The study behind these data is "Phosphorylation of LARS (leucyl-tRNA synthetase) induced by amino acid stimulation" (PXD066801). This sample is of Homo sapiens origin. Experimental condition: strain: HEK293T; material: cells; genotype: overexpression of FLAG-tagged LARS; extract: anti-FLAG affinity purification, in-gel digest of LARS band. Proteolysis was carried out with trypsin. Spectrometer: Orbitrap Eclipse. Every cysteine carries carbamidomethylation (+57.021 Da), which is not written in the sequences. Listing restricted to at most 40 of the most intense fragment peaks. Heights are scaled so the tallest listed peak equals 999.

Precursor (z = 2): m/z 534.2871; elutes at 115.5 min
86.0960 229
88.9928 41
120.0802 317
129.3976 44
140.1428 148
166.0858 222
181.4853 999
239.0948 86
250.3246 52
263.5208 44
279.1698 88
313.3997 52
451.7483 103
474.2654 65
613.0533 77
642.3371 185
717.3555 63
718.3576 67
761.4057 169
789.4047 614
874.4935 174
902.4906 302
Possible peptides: {"RPPSGFFLF": "firm"}
Mods: none | Elemental formula: C54H74N12O11 | Calculated monoisotopic mass: 1066.5600 Da | Precursor error: -0.3 ppm | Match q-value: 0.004 | Organism: Homo sapiens | Peptide ends: one end was not made by the enzyme | Stretches of unproven order: R1-P3, S4-F6
Interpreted peaks:
789.4047: b7
120.0802: imm F
902.4906: b8
86.0960: imm L/I
166.0858: y1
642.3371: b6
874.4935: a8
761.4057: a7
451.7483: b8²⁺
279.1698: y2
717.3555: y6